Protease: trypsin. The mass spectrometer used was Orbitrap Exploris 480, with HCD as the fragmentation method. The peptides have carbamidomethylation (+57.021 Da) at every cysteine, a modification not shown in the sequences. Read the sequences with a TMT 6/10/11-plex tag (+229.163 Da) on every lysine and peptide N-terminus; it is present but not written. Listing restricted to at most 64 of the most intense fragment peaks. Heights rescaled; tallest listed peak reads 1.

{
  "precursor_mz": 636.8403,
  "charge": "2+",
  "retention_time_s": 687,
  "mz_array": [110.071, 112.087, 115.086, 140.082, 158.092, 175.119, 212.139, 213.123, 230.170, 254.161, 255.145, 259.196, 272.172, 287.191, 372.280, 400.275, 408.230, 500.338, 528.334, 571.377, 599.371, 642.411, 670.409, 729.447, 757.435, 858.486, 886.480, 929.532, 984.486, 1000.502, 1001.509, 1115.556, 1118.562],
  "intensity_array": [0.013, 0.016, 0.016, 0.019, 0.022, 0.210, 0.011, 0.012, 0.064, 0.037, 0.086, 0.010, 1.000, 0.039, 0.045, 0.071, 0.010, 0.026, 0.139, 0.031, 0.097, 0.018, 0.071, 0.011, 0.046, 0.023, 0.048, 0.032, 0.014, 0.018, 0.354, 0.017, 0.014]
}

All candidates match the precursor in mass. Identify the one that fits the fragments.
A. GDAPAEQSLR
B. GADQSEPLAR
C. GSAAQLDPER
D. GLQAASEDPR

Answer: D, GLQAASEDPR.

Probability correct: 99%
Explained peaks: 112.087 imm R-17, 158.092 y1-17, 175.119 y1, 230.170 tag ion, 254.161 y2-18, 255.145 y2-17, 259.196 a1, 272.172 y2, 287.191 b1, 372.280 a2, 400.275 b2, 500.338 a3, 528.334 b3, 571.377 a4, 599.371 b4, 642.411 a5, 670.409 b5, 729.447 a6, 757.435 b6, 858.486 a7, 886.480 b7, 984.486 b8-17, 1001.509 b8